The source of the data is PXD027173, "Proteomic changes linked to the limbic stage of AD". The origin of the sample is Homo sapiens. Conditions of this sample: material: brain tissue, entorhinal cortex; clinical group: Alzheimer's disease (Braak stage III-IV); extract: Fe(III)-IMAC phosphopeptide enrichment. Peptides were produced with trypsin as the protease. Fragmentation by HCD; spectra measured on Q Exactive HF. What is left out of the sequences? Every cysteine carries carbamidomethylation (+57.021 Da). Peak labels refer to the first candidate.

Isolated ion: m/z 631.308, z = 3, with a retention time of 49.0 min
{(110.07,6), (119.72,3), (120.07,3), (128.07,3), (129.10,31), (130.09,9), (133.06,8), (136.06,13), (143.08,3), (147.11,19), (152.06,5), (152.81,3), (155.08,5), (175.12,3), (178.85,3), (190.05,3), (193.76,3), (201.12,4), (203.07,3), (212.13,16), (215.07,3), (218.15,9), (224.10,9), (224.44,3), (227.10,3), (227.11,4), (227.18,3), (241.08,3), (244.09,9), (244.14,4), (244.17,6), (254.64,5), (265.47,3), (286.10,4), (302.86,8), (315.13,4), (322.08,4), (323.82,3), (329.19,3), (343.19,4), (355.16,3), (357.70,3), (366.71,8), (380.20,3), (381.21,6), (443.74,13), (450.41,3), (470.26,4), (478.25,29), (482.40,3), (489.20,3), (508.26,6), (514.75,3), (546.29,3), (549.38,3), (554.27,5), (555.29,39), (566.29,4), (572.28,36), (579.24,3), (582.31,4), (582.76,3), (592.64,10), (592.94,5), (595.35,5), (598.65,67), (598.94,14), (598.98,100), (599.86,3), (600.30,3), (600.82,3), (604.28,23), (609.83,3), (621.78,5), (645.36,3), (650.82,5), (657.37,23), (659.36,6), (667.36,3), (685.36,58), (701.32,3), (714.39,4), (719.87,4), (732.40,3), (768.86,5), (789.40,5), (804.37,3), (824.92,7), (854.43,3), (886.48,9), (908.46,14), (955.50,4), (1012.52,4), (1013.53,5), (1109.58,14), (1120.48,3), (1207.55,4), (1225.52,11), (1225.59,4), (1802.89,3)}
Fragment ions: {"y1": 147.11, "y2": 218.15, "y3": 381.21, "y5": 595.35, "y6": 732.40, "y6²⁺": 366.71, "y8": 886.48, "y8²⁺": 443.74, "y11": 1207.55, "y11²⁺": 604.28, "b2": 244.14, "b6": 572.28, "b7": 685.36, "b7²⁺": 343.19, "y1-H2O": 129.10, "y1-NH3": 130.09, "y2-NH3": 201.12, "y6-H2O": 714.39, "y6-H2O²⁺": 357.70, "y9-H3PO4": 955.50, "y9-H3PO4²⁺": 478.25, "y10-H3PO4": 1012.52, "y11-H3PO4": 1109.58, "y11-H3PO4²⁺": 555.29, "b2-NH3": 227.11, "b6-H2O": 554.27, "b7-H2O": 667.36, "b10-H3PO4": 908.46, "b13-H3PO4²⁺": 600.30, "b14-H3PO4²⁺": 650.82, "a7": 657.37, "prec-H3PO4³⁺": 598.65, "internal-PG": 155.08, "internal-PGS(ph)": 322.08, "Imm-H": 110.07, "prec-H3PO4³⁺ isotope": 598.98, "y10-H3PO4 isotope": 1013.53}
Interpretation: SRPGSSIPGS(ph)PGHTIYAK [high]
Intensity explained: 67%
Source protein: Actin-binding LIM protein 1 (ABLIM1, O14639)
Organism: Homo sapiens
Precursor neutral mass: 1890.902 Da
Order not shown by the fragments: S1-R2, P3-S6, P8-S10, P11-G12, T14-I15